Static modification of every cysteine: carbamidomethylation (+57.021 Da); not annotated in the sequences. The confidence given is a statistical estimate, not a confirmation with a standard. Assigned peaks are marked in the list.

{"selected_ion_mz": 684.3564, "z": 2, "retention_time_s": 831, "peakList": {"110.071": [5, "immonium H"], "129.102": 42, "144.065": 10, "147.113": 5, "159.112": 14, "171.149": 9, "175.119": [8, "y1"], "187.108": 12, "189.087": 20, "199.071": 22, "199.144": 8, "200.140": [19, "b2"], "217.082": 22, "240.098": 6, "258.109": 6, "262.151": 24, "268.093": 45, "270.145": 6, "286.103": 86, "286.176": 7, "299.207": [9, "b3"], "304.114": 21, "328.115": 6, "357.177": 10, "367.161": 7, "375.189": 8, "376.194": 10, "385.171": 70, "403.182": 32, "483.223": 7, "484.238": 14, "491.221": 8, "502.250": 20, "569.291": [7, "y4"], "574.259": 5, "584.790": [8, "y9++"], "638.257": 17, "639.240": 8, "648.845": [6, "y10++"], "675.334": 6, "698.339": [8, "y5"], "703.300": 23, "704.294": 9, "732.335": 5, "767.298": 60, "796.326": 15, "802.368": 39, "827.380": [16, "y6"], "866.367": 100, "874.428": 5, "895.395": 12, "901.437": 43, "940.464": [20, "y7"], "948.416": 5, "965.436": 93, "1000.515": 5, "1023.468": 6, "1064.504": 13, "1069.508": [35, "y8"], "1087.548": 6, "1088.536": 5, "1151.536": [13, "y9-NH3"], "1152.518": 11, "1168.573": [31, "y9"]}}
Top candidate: AKVELEEWHAR - confident, 99%
Modified residues: none | Molecular formula: C61H94N18O18 | Theoretical neutral mass: 1366.6993 Da | Precursor mass error: -0.8 ppm | Explained intensity: 15% | Backbone bonds with an ion: 8 of 10 | Order not fixed by the main ion series: W8-A10
Another precursor seems to contribute: DTSVVVEM[+15.9949]DNSR/2 at m/z 684.31, with 217.082 b2, 262.151 y2, 304.114 b3, 376.194 y3, 403.182 b4, 491.221 y4, 502.250 b5, 638.257 y5, 767.298 y6, 866.367 y7, 965.436 y8, 1064.504 y9

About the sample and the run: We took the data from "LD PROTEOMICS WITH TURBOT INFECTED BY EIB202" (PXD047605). The sample analysed here came from Scophthalmus maximus. Experimental condition: material: liver lipid droplets; time: 48 hours post-injection; treatment: PBS injection (control). The enzyme used for digestion was trypsin. Instrument: Q Exactive HF, HCD.